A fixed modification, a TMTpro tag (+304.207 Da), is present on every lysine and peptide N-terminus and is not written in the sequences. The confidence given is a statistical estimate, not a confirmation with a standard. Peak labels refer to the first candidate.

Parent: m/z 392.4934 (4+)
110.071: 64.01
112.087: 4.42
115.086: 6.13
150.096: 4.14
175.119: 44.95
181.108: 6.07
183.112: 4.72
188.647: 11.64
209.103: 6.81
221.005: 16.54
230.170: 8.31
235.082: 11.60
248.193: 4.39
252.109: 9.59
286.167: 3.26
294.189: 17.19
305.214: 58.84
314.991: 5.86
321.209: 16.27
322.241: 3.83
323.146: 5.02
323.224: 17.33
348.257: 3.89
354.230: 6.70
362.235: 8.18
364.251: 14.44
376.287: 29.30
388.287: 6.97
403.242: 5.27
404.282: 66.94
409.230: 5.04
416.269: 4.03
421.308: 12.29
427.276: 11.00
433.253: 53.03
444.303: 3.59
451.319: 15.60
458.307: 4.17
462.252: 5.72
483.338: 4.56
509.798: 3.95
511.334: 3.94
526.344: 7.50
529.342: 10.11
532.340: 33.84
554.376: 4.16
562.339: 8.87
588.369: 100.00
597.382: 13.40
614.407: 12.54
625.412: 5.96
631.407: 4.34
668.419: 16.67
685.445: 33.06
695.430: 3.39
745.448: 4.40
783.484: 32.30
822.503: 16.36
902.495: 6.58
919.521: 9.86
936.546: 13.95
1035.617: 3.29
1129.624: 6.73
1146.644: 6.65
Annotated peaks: [(110.071, "Imm-H"), (112.087, "Imm-R-NH3"), (175.119, "y1"), (181.108, "int(HA-CO)"), (209.103, "int(HA)"), (252.109, "int(NH)"), (305.214, "intact tag"), (323.146, "int(NHA)"), (376.287, "a1"), (403.242, "y7-NH3++"), (404.282, "b1"), (427.276, "y3-NH3"), (444.303, "y3"), (509.798, "y9-NH3++"), (526.344, "y4-NH3"), (532.340, "b2"), (597.382, "y5-NH3"), (614.407, "y5"), (631.407, "b3"), (668.419, "y6-NH3"), (685.445, "y6"), (745.448, "b4"), (822.503, "y7"), (919.521, "y8-NH3"), (936.546, "y8"), (1035.617, "y9"), (1146.644, "y10-NH3")]
Peptide: VQVNHAAVLRR
Reliability: confident
Not ruled out: none close
PTMs: only the fixed ones | Chemical formula: C62[13C]7H120N22[15N]2O17 | Calculated monoisotopic mass: 1565.9439 Da | Error: +0.4 ppm | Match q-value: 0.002 | Protein: Deoxyribose-phosphate aldolase (Dera, Q91YP3) | Location: 18-28 | Taxon: Mus musculus | Order not fixed by the main ion series: A7-V8, L9-R10

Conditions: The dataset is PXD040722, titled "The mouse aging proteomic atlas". Sample species: Mus musculus. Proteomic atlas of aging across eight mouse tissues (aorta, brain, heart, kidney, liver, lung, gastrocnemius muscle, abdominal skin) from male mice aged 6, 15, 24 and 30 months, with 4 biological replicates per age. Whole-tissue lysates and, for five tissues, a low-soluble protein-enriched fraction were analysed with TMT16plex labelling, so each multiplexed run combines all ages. Sample details: strain: C57BL/6J; genotype: wild type; mixed in run: ages 6, 15, 24 and 30 months. Proteins were digested with trypsin. The mass spectrometer was Orbitrap Fusion Lumos.